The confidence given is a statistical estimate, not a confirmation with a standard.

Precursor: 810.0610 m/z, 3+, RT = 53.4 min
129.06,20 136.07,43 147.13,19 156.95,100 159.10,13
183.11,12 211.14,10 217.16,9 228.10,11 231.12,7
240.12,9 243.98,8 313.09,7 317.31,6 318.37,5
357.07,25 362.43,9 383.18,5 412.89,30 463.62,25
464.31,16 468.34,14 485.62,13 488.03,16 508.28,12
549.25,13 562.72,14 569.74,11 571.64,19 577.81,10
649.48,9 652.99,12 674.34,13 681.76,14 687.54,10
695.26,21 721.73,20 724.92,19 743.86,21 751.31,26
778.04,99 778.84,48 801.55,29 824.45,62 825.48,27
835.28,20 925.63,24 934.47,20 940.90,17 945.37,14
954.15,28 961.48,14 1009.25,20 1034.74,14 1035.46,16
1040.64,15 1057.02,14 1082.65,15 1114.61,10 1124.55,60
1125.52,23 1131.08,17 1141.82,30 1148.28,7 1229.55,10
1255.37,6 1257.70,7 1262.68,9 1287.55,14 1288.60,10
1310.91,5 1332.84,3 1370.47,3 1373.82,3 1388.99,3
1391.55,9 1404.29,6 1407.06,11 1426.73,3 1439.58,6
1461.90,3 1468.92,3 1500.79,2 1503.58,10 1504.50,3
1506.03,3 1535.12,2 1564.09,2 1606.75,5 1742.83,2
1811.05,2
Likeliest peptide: AEWRSSYEDYTDTPLEKPLK
P(correct): 0.99
Runners-up: -
Modified residues: none
Elemental formula: C109H162N26O37
Calculated monoisotopic mass: 2427.1594 Da
Error: +0.7 ppm
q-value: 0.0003
Protein: Bromodomain-containing protein 9 (Brd9, Q3UQU0)
Fragment ions:
m/z 824.45: y7
m/z 1124.55: b9
m/z 136.07: imm Y
m/z 1141.82: b19++ or y10
m/z 412.89: y7++
m/z 825.48: y7 M+1
m/z 357.07: y3
m/z 925.63: y8
m/z 1125.52: b9 M+1
m/z 695.26: b11++
m/z 934.47: y16-H2O++
m/z 129.06: y1-H2O
m/z 147.13: y1
m/z 571.64: y10++ or y14+++
m/z 1040.64: y9
m/z 562.72: b9++ or y10-H2O++
m/z 1287.55: b10
m/z 159.10: imm W
m/z 652.99: y11++
m/z 183.11: b2-H2O
m/z 1288.60: b10 M+1
m/z 1503.58: b12
m/z 1114.61: y18++
m/z 1504.50: b12 M+1
m/z 1370.47: b11-H2O

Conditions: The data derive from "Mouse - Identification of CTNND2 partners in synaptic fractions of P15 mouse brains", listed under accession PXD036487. The sample material stems from Mus musculus. Sample conditions: strain: Swiss; material: brain synaptic membrane fraction; time: postnatal day 15. Protease: trypsin. The fragmentation method was HCD, and the measurements were made on Orbitrap Fusion. Fragments were measured at unit resolution, so match them within 0.5 m/z.